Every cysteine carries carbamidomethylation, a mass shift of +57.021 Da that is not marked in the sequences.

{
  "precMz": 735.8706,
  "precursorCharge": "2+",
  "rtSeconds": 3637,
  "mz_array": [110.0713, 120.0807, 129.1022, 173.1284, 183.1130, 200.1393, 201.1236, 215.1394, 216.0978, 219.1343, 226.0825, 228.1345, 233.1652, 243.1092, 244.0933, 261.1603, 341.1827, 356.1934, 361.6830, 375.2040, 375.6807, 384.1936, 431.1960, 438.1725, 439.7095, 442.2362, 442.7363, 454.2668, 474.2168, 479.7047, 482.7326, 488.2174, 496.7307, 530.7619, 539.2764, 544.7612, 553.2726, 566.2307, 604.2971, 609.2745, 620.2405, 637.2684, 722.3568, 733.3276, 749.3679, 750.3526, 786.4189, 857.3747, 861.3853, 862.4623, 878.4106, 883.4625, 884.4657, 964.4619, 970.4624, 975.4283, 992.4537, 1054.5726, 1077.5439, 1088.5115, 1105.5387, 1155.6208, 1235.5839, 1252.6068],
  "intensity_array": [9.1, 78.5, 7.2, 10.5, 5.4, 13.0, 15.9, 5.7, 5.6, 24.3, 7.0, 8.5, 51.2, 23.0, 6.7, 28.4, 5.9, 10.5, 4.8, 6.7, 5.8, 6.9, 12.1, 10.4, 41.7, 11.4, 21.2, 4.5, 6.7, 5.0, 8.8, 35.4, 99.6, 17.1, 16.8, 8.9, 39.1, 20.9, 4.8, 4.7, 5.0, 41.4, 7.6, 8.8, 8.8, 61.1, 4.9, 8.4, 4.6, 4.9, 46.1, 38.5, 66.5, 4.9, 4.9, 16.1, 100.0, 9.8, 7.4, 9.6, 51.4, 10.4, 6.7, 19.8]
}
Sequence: NEGHQAIQNIFIS
Conf.: firm
Chemical formula: C64H99N19O21 | Calculated monoisotopic mass: 1469.7263 Da | Error: +0.2 ppm | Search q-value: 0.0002 | Precursor neutral mass: 1469.727 Da
Peak identities: 110.0713 immonium H, 120.0807 immonium F, 200.1393 internal-NI-CO, 201.1236 y2-H2O, 216.0978 a2, 219.1343 y2, 226.0825 b2-H2O, 228.1345 internal-NI, 233.1652 internal-IF-CO, 243.1092 internal-QN, 244.0933 b2, 261.1603 internal-IF, 356.1934 internal-IQN, 375.2040 internal-NIF, 375.6807 b7^2, 431.1960 b8-NH3^2, 438.1725 b4, 439.7095 b8^2, 488.2174 b9-NH3^2, 496.7307 b9^2, 544.7612 b10-NH3^2, 553.2726 b10^2, 566.2307 b5, 609.2745 a6, 620.2405 b6-NH3, 637.2684 b6, 722.3568 a7, 733.3276 b7-NH3, 750.3526 b7, 861.3853 b8-NH3, 878.4106 b8, 964.4619 a9, 975.4283 b9-NH3, 992.4537 b9, 1077.5439 a10, 1088.5115 b10-NH3, 1105.5387 b10, 1235.5839 b11-NH3, 1252.6068 b11

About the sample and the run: Proteins were cut into peptides with trypsin. Spectra were acquired by HCD fragmentation; the instrument was Orbitrap Exploris 480.